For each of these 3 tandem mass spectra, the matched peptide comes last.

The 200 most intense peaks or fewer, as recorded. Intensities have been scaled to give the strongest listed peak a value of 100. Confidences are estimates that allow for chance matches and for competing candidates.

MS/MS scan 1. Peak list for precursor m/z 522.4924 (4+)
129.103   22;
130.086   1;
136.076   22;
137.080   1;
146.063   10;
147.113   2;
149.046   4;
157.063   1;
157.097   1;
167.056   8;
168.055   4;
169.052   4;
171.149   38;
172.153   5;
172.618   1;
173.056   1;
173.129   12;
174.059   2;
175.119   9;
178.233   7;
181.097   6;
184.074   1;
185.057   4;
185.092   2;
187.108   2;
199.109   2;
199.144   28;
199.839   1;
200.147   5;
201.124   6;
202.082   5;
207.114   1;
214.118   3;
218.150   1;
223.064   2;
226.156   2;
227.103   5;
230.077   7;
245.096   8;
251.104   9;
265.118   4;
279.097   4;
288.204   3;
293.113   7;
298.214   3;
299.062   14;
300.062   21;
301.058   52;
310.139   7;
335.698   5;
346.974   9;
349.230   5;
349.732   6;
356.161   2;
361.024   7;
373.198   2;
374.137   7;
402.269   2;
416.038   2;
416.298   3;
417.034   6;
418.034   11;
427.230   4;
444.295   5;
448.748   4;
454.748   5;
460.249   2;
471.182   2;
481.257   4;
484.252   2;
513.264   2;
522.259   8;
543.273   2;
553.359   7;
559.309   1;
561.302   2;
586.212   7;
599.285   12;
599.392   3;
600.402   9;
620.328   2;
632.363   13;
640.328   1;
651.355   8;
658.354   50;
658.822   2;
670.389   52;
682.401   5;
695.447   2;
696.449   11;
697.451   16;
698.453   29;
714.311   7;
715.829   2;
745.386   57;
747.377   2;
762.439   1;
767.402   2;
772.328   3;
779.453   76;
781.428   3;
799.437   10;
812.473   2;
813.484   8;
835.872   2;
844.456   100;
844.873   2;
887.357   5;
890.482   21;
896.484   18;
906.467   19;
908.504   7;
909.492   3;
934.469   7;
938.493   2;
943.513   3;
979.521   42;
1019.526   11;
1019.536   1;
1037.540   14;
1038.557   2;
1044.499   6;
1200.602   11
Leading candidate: [Acetyl]-MKPSGGGDDYEEPEHLRK
Certainty: 99%
Labelled peaks: y6 779.453, y1-H2O 129.103, Imm-Y 136.076, y7-H2O 890.482, y8 1037.540, y9 1200.602, y8-H2O 1019.526, a1 146.063, y7 908.504, y4 553.359, b9 887.357, y5 682.401, y7++ 454.748, b8 772.328, y3 416.298, y15++ 844.873, y1 147.113, b1 174.059, y11++ 715.829, y15-H2O++ 835.872, Imm-Y M+1 137.080, y1-NH3 130.086

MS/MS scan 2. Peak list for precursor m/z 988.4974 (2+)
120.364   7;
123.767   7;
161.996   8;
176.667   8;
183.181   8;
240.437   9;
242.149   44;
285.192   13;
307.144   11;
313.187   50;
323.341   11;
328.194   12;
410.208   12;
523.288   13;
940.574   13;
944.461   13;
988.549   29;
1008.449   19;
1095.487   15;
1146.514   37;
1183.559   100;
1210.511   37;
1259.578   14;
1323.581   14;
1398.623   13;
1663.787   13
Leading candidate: AGIAINLIDSPQTM[Oxidation]DIC[Carbamidomethyl]K
Certainty: 90%
Labelled peaks: b4 313.187, b3 242.149, y10 1210.511, y10-CH4SO 1146.514, y8 1008.449, y9 1095.487, y11 1323.581, y14 1663.787, b6-NH3 523.288, a4 285.192, y17-NH3++ 944.461, y2 307.144

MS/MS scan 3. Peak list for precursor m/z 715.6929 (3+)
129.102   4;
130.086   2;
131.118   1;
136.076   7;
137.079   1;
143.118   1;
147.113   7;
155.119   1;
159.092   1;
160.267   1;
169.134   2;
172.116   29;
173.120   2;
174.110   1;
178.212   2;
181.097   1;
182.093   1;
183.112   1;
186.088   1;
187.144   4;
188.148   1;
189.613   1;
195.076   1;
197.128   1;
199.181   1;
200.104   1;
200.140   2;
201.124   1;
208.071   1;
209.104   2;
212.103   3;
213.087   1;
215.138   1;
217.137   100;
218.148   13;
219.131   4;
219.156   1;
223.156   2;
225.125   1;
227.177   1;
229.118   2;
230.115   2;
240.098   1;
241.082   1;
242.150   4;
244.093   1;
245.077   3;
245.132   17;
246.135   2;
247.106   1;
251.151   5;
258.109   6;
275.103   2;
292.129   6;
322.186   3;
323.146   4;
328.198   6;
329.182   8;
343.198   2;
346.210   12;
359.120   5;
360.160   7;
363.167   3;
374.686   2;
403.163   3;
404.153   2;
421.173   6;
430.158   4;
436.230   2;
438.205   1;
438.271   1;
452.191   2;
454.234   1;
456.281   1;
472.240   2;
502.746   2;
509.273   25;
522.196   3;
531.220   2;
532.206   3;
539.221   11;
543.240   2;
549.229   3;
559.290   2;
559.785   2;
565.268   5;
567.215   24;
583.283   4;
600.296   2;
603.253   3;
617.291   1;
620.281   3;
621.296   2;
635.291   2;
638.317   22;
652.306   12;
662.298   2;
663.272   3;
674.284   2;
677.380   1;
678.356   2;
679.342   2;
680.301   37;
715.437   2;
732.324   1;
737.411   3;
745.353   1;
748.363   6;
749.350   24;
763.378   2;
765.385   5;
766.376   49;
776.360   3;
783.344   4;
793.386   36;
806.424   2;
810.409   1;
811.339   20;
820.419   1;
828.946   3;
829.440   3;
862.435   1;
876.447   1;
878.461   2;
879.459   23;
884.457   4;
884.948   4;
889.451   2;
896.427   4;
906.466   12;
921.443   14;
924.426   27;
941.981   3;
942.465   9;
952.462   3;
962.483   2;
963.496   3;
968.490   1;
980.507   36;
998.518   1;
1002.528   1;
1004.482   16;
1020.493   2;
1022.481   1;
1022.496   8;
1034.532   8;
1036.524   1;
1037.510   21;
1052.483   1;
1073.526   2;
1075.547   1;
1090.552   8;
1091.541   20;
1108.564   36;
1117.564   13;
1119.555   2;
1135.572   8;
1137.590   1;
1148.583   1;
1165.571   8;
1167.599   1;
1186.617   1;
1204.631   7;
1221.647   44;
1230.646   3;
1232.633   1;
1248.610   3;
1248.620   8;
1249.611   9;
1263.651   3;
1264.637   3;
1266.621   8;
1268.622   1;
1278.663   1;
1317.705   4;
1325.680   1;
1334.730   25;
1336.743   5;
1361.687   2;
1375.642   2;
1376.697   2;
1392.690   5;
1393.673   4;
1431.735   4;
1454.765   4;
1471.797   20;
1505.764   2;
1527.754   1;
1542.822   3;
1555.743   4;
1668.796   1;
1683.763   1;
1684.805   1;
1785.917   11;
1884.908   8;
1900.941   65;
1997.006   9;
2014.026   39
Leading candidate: MLDENAHLIQTIQEYQAK
Certainty: 99%
Labelled peaks: a2 217.137, y16 1900.941, y6 766.376, y10 1221.647, y17 2014.026, y8 980.507, y9 1108.564, b8 924.426, y11 1334.730, y4 509.273, y6-NH3 749.350, y7 879.459, y5 638.317, b9 1037.510, y12 1471.797, b7 811.339, y9-NH3 1091.541, b2 245.132, y2 218.148, y3 346.210, y15 1785.917, y16-NH3++ 942.465, y17-NH3 1997.006, y3-NH3 329.182, y9-H2O 1090.552, b10 1165.571, b11 1266.621, y10-NH3 1204.631, Imm-Y 136.076, b3 360.160, y1 147.113, y6-H2O 748.363, internal-QEY 421.173, internal-QE 258.109, internal-YQ 292.129, y3-H2O 328.198, internal-DEN 359.120, internal-HL 251.151, y15-H2O++ 884.457, internal-DENA 430.158, a7 783.344, y15-NH3++ 884.948, a8 896.427, internal-NAH 323.146, y1-H2O 129.102, y11-NH3 1317.705, internal-TI-CO 187.144, b10++ 583.283, internal-IQ 242.150, y12-NH3 1454.765, b11-H2O 1248.610, internal-QEY-H2O 403.163, internal-DE 245.077, y14++ 828.946, internal-QEYQ 549.229, internal-AHL 322.186, y13 1542.822, internal-QT-H2O 212.103, y14++ M+1 829.440, internal-YQA 363.167, internal-IQT 343.198, internal-TIQE 472.240, y1-NH3 130.086, internal-ENAH 452.191, y6-H2O++ 374.686, internal-QT 230.115, internal-AH 209.104, b12-H2O 1361.687, y2-H2O 200.140, b9-NH3 1020.493, internal-LD 229.118, b2 M+1 246.135, internal-NAHL 436.230, internal-HL-CO 223.156, b6 674.284, y17-H2O++ 998.518, y2-NH3 201.124, y7-NH3 862.435, internal-QA 200.104, internal-LIQT 456.281, internal-EN 244.093, internal-NA 186.088, internal-QE-H2O 240.098, internal-LI-CO 199.181, internal-TI 215.138, internal-LI 227.177, internal-TI-CO M+1 188.148, Imm-Y M+1 137.079, internal-TI-H2O 197.128

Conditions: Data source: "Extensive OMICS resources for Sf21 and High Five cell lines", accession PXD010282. The study's record names Spodoptera frugiperda and Trichoplusia ni. The digest was prepared with trypsin. Charge deconvolution was applied to those fragments whose charge was readable.